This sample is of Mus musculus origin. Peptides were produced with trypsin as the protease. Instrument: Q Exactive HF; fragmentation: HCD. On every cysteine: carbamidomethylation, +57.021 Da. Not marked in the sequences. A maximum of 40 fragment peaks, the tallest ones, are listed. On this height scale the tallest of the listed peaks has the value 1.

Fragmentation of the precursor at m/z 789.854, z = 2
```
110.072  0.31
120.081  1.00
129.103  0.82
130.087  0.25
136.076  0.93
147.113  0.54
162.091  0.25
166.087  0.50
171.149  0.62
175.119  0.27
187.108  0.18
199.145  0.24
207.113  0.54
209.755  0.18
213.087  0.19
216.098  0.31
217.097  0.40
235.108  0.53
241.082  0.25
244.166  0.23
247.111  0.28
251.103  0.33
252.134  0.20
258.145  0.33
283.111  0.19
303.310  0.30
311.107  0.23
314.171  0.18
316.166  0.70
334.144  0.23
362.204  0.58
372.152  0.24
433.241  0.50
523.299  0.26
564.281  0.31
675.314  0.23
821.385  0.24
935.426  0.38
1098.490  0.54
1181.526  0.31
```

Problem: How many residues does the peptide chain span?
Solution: 13 residues long.

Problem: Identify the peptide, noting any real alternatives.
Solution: {"FSVM(+15.99)YNEQMASQK": "firm"}

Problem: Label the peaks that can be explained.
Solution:
m/z 120.08: immonium F
m/z 136.08: immonium Y
m/z 129.10: y1-H2O
m/z 316.17: b3-H2O
m/z 362.20: y3
m/z 147.11: y1
m/z 207.11: a2
m/z 1098.49: y9
m/z 235.11: b2
m/z 433.24: y4
m/z 217.10: b2-H2O
m/z 935.43: y8
m/z 258.15: y2-NH3
m/z 216.10: int. SQ
m/z 564.28: y5
m/z 1181.53: y10-CH4SO
m/z 247.11: int. VM(+15.99)
m/z 130.09: y1-NH3
m/z 372.15: int. NEQ
m/z 821.39: y7
m/z 311.11: int. M(+15.99)Y
m/z 334.14: int. SVM(+15.99)
m/z 675.31: y6-NH3
m/z 283.11: int. M(+15.99)Y-CO
m/z 187.11: int. SV

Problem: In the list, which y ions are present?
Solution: y1, y3, y4, y5, y7, y8 and y9.

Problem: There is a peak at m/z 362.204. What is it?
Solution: The identity of the m/z 362.204 peak is y3: the last 3 residues (SQK), charge 1+.